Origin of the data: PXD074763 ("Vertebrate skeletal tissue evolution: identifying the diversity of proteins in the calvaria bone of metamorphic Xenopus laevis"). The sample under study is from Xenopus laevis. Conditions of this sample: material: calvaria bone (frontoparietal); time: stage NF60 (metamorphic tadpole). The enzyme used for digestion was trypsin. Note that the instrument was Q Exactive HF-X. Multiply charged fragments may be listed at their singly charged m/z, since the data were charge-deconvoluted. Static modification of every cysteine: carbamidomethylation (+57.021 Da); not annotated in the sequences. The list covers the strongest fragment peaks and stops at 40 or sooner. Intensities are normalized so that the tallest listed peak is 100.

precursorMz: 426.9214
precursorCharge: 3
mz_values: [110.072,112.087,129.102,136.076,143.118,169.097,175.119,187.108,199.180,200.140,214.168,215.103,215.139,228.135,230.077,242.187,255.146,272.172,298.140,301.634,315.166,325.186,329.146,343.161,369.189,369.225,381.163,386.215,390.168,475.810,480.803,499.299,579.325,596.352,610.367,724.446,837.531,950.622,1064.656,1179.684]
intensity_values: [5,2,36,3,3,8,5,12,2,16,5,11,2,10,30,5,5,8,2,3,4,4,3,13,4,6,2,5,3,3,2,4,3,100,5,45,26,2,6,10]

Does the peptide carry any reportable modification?
None to report.

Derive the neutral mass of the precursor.
Computed: 1277.742 Da. Method: (m/z − 1.00728) × 3.

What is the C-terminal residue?
Arginine, written R.

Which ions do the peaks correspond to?
175.119 y1; 272.172 y2; 386.215 y3; 499.299 y4; 596.352 y5; 724.446 y6; 837.531 y7; 950.622 y8; 475.810 y8^2; 1064.656 y9; 1179.684 y10; 215.103 b2; 329.146 b3; 255.146 y2-NH3; 369.189 y3-NH3; 579.325 y5-NH3; 187.108 a2; 200.140 NI-CO internal; 228.135 NI internal; 230.077 DN internal; 242.187 IK internal; 325.186 PIN internal; 343.161 DNI internal; 112.087 R-NH3 immonium

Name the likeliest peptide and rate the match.
1. VDNIIKPINPR (99%)

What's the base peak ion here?
The m/z 596.352 peak is y5, meaning the last 5 residues (PINPR), charge 1+.

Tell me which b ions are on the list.
b2 and b3.